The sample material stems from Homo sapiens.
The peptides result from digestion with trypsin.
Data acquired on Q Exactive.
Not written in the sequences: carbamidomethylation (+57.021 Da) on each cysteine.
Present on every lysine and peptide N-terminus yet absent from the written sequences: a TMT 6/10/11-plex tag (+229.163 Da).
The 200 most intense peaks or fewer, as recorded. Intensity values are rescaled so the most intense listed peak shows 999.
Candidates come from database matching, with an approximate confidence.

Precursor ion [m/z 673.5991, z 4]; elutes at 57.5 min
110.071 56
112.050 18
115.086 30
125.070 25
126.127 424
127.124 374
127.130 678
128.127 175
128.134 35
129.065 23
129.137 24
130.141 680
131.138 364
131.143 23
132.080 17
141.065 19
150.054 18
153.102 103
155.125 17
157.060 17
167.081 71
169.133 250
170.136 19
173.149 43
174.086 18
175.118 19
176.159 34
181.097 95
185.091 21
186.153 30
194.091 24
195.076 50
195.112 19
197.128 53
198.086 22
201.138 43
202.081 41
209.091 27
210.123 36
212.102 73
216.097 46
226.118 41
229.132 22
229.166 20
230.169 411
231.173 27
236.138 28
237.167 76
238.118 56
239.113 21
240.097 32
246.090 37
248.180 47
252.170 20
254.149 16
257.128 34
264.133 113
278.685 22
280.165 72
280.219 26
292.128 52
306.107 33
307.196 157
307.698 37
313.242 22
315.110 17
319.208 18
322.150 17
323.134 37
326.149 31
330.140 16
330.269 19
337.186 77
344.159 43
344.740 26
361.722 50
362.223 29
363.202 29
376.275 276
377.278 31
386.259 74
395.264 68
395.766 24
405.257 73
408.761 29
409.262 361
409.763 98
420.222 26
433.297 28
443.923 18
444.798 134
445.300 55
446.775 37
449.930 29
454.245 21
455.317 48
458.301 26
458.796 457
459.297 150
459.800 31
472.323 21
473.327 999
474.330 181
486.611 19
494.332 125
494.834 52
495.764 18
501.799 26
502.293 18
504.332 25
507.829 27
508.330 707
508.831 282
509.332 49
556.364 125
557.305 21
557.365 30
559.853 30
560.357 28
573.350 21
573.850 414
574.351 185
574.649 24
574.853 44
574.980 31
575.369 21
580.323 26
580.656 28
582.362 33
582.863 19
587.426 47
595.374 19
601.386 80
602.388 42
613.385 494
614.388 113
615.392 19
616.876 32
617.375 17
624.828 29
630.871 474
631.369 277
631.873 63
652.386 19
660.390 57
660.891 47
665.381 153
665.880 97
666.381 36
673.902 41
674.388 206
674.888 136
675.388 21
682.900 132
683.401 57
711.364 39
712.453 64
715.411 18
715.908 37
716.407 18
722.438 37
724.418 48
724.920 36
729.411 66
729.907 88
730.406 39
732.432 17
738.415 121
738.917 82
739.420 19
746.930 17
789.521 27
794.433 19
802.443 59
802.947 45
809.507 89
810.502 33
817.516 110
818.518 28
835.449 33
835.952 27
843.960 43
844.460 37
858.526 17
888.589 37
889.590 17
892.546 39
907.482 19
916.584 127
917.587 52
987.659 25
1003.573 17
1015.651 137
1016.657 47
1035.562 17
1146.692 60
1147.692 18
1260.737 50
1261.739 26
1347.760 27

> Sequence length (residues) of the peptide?
Residues: 17.

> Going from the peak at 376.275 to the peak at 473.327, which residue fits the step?
The difference is 97.052, which corresponds to proline (P), residue mass 97.053.

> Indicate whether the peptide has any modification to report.
Yes. Present: phosphorylation on T11 and phosphorylation on T15.

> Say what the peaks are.
126.127 = reporter | 127.124 = reporter | 127.130 = reporter | 128.127 = reporter | 128.134 = reporter | 129.137 = reporter | 130.141 = reporter | 131.138 = reporter | 131.143 = reporter | 169.133 = int(PV-CO) | 170.136 = int(PV-CO) M+1 | 174.086 = int(NS-CO) | 197.128 = int(PV) | 198.086 = int(SQ-H2O) | 202.081 = int(NS) | 216.097 = int(SQ) | 230.169 = tag ion | 231.173 = tag ion M+1 | 237.167 = y2++ | 246.090 = int(MN) | 254.149 = int(PVG) | 278.685 = y3-H3PO4++ | 307.196 = y4-H3PO4++ | 307.698 = y4-H3PO4++ M+1 | 330.140 = int(NSQ) | 344.740 = b2++ | 376.275 = y1+ | 377.278 = y1+ M+1 | 405.257 = y6-H3PO4++ | 409.262 = b3++ | 409.763 = b3++ M+1 | 454.245 = y6++ | 455.317 = y2-H2O+ | 458.796 = b4++ | 459.297 = b4++ M+1 | 459.800 = b4++ M+2 | 473.327 = y2+ | 474.330 = y2+ M+1 | 495.764 = y7-H3PO4++ | 508.330 = b5++ | 508.831 = b5++ M+1 | 509.332 = b5++ M+2 | 556.364 = y3-H3PO4+ | 557.365 = y3-H3PO4+ M+1 | 573.850 = b6++ | 574.351 = b6++ M+1 | 574.853 = b6++ M+2 | 587.426 = b1+ | 613.385 = y4-H3PO4+ | 614.388 = y4-H3PO4+ M+1 | 615.392 = y4-H3PO4+ M+2 | 630.871 = b7++ | 631.369 = b7++ M+1 | 631.873 = b7++ M+2 | 665.381 = b8-H2O++ | 665.880 = b8-H2O++ M+1 | 666.381 = b8-H2O++ M+2 | 711.364 = y4+ | 712.453 = y5-H3PO4+ | 729.411 = b9-H2O++ | 729.907 = b9-NH3++ | 730.406 = b9-NH3++ M+1 | 738.415 = b9++ | 738.917 = b9++ M+1 | 739.420 = b9++ M+2 | 789.521 = a3+ | 802.443 = b10++ | 802.947 = b10++ M+1 | 809.507 = y6-H3PO4+ | 817.516 = b3+ | 818.518 = b3+ M+1 | 843.960 = b11-H3PO4++ | 844.460 = b11-H3PO4++ M+1 | 888.589 = a4+ | 889.590 = a4+ M+1 | 907.482 = y6+ | 916.584 = b4+ | 917.587 = b4+ M+1 | 987.659 = a5+ | 1015.651 = b5+ | 1016.657 = b5+ M+1 | 1146.692 = b6+ | 1147.692 = b6+ M+1 | 1260.737 = b7+ | 1261.739 = b7+ M+1 | 1347.760 = b8+

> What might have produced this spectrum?
KTEVVMNSQQT(+79.97)PVGT(+79.97)PK [0.95]